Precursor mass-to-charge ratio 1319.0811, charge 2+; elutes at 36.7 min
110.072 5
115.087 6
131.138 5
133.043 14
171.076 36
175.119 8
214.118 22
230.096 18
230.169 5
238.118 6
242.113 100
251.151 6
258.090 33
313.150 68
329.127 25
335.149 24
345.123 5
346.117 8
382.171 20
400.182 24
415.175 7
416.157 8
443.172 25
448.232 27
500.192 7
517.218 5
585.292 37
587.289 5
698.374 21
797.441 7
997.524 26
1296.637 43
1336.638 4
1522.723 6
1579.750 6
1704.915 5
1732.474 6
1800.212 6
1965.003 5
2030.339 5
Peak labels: Imm-H = 110.072, Imm-C(cam) = 133.043, b2 = 171.076, y1 = 175.119, a3 = 214.118, int(PC(cam)-CO) = 230.096, b3 = 242.113, int(LH) = 251.151, int(PC(cam)) = 258.090, b4 = 313.150, int(PC(cam)A) = 329.127, y2 = 335.149, int(SPC(cam)) = 345.123, int(C(cam)AN) = 346.117, b5-H2O = 382.171, b5 = 400.182, int(ASPC(cam)) = 416.157, int(PC(cam)AN) = 443.172, y3 = 448.232, int(PC(cam)ANG) = 500.192, y4 = 585.292, y5 = 698.374, y6 = 797.441, y8 = 997.524, y11 = 1296.637
Suggested sequence: (ac)-AGAASPC(cam)ANGC(cam)GPGAPSDAEVLHLC(cam)R [90%]
PTMs: acetylation on the N-terminus, carbamidomethylation on C7, carbamidomethylation on C11 and carbamidomethylation on C25 | Formula: C106H169N35O38S3 | Calculated monoisotopic mass: 2636.1530 Da | Source protein: 1-phosphatidylinositol 4,5-bisphosphate phosphodiesterase gamma-1 (PLCG1, P19174) | Position in protein: 2-27 | Organism: Homo sapiens | Measured neutral mass: 2636.148 Da | Order taken from the database: A1-G2, P6-A15, P16-D18, A19-E20

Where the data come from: Source organism: Homo sapiens. Sample details: strain: U1810; material: lung cancer cell line cells; time: 32 h after transfection; method: TMT-10plex, HiRIEF, Q Exactive. Peptides were generated by digestion with trypsin. Peptides were fragmented with HCD.